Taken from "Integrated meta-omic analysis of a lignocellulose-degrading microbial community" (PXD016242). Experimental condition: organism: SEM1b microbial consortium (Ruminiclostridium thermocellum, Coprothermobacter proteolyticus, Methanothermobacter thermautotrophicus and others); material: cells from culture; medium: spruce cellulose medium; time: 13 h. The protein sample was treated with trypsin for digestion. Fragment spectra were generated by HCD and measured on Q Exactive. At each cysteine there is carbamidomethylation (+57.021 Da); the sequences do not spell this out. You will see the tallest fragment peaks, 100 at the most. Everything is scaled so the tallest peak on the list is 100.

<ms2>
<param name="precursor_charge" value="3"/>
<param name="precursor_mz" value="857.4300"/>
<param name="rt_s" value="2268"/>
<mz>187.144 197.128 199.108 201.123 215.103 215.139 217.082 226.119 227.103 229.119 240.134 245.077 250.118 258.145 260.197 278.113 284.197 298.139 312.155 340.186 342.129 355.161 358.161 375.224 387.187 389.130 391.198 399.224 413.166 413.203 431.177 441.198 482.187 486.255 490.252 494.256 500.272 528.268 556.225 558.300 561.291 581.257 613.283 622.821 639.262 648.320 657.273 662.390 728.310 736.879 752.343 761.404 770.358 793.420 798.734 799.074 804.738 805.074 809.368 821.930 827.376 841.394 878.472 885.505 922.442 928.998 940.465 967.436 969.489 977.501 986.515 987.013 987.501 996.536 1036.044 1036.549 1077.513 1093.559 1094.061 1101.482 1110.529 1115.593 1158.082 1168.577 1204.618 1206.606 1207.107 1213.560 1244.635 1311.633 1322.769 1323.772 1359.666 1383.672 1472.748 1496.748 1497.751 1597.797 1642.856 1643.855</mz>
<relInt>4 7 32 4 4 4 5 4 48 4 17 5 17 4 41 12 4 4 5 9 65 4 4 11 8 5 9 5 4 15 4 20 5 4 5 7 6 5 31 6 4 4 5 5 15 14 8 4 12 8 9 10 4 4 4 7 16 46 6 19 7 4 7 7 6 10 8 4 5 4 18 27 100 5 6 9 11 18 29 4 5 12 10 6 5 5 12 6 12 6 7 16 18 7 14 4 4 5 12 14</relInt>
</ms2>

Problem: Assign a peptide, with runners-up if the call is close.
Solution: GTPEDVDTIGLLDEKPELSADDIK (confidence 0.99)

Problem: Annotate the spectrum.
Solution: 987.501: y9; 342.129: int. PED; 805.074: y22+++ isotope; 260.197: y2; 556.225: int. PEDVD; 1094.061: y20++ isotope; 987.013: y18++ isotope; 441.198: int. PEDV; 821.930: y15++; 1093.559: y20++; 986.515: y18++; 1359.666: y12; 804.738: y22+++; 648.320: y6; 1643.855: y15 isotope; 1472.748: y13; 1207.107: y22++ isotope; 1642.856: y15; 1244.635: y11; 1115.593: y10; 375.224: y3; 761.404: y7; 928.998: y17++; 1158.082: y21++; 1036.549: y19++ isotope; 340.186: int. PEL; 736.879: y13++; 657.273: int. PEDVDT; 387.187: int. DTIG; 878.472: y16++; 494.256: y9++; 1036.044: y19++; 558.300: y10++; 969.489: y9-H2O; 399.224: int. GLLD; 389.130: int. SADD; 622.821: y11++; 490.252: y4; 613.283: int. PELSAD; 1206.606: y22++; 482.187: b5-H2O; 358.161: int. LDE; 967.436: b10-H2O; 431.177: int. DVDT; 581.257: b6-H2O; 977.501: y18-H2O++; 561.291: y5; 284.197: int. IGL; 793.420: y14++; 486.255: int. LDEK